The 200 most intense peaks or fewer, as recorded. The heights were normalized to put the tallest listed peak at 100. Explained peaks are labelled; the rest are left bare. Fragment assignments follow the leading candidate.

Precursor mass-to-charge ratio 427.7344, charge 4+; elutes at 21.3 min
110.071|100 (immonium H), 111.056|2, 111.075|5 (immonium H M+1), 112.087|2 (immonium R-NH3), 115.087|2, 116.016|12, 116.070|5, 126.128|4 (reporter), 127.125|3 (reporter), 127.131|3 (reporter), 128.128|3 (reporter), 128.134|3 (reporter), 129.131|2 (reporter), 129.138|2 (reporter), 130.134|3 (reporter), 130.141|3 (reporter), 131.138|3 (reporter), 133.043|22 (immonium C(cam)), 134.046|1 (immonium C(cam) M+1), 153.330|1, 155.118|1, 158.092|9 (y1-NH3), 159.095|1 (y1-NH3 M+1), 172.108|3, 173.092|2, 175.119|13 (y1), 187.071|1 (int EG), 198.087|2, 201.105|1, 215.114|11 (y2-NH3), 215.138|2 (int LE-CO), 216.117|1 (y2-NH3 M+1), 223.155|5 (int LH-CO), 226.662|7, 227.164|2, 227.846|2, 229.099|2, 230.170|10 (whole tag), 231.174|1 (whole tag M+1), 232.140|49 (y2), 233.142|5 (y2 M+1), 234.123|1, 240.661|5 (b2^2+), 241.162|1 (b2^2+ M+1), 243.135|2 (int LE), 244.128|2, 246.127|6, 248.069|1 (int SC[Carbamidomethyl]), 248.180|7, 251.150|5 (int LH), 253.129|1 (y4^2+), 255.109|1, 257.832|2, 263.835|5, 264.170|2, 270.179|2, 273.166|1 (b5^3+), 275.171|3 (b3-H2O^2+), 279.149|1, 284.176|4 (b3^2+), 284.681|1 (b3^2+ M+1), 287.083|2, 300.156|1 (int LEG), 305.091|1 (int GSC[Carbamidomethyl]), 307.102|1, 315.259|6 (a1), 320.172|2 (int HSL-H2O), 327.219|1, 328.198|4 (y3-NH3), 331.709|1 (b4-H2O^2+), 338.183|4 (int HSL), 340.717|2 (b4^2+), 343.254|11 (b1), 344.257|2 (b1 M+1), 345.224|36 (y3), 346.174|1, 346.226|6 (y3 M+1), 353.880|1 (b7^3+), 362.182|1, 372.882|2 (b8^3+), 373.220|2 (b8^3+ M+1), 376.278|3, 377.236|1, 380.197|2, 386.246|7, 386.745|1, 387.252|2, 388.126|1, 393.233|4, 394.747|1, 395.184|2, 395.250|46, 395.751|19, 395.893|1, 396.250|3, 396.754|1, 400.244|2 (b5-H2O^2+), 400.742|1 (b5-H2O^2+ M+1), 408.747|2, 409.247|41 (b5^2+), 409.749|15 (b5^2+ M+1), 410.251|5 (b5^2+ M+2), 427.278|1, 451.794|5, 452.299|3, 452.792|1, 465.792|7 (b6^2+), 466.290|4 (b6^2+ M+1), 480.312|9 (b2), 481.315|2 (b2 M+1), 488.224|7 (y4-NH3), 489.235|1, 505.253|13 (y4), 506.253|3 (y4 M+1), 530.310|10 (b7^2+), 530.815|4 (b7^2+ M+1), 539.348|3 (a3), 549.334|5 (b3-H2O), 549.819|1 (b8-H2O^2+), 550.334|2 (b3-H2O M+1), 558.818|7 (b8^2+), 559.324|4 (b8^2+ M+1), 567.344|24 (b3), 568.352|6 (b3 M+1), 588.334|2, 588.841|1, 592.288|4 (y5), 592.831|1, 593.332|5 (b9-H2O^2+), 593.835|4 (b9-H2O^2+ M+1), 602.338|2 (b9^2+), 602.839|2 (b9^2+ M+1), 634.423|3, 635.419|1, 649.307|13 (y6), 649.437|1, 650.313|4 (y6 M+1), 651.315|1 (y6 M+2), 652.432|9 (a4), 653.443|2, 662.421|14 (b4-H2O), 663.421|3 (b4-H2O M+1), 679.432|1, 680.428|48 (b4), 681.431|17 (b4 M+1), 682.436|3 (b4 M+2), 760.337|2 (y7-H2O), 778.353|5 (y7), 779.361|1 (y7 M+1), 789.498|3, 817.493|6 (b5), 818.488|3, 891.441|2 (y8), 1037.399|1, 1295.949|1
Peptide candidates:
  [TMT6plex]-LHSLHLEGSC[Carbamidomethyl]LGR 99%
PTMs: a TMT 6/10/11-plex tag on the N-terminus and carbamidomethylation on C10; Monoisotopic mass: 1706.9089 Da; Error: -0.2 ppm; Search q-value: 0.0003; Protein match: Insulin-like growth factor-binding protein complex acid labile subunit (IGFALS, P35858); Position in protein: 388-400; Organism: Homo sapiens; Order not fixed by the main ion series: none

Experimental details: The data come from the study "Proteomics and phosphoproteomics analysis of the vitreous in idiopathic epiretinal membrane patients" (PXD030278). Sample origin: Homo sapiens. The study characterizes the vitreous proteome and phosphoproteome of patients with idiopathic epiretinal membrane, compared with patients with idiopathic macular hole as controls, to find fibrosis-related biomarkers and therapeutic targets. Samples were TMT-labelled and pooled, with parallel reaction monitoring used for verification. Vitreous lysed with protease and phosphatase inhibitors, acetone-precipitated, trypsin-digested, TMT-labelled, high-pH RP fractionated into 9 fractions, IMAC phosphopeptide enrichment; nanoLC-MS/MS on Orbitrap Exploris 480 with FAIMS, DDA HCD. Recorded for this sample: material: vitreous humor. Protease: trypsin. For these measurements the instrument was Orbitrap Exploris 480 and fragmentation was done by HCD.